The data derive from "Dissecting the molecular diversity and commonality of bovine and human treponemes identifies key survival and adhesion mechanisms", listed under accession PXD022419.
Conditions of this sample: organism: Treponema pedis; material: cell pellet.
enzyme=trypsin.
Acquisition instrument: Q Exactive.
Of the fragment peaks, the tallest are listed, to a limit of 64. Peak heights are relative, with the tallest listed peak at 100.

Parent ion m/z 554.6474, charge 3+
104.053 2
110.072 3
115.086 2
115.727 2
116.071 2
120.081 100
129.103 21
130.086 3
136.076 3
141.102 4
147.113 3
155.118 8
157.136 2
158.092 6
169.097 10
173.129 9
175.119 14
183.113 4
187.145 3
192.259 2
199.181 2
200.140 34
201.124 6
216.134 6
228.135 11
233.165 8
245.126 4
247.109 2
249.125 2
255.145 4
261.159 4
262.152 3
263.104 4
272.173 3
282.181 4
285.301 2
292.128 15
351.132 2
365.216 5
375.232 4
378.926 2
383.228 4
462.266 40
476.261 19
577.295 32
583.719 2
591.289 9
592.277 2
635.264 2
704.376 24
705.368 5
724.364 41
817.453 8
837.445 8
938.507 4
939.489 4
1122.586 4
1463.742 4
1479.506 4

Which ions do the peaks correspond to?
imm F 120.081
int(PA-CO) 141.102
y1-NH3 158.092
int(PA) 169.097
int(IS-CO) 173.129
y1 175.119
int(IS-H2O) 183.113
a2 200.140
int(IS) 201.124
int(SK) 216.134
b2 228.135
int(LF-CO) 233.165
y2-NH3 245.126
int(LF) 261.159
y2 262.152
int(FD) 263.104
int(PAL) 282.181
y3 375.232
int(PALT) 383.228
y4 462.266
y5 577.295
y6 724.364
y7 837.445
y8 938.507

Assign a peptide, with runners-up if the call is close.
NISKPALTLFDSLSR
Certainty: 99%
Apparently also in the isolation window: SGFILDGFPR, 2+, precursor 554.79. Ions: y2 272.173, b3 292.128, y4 476.261, y5 591.289, y6 704.376, y7 817.453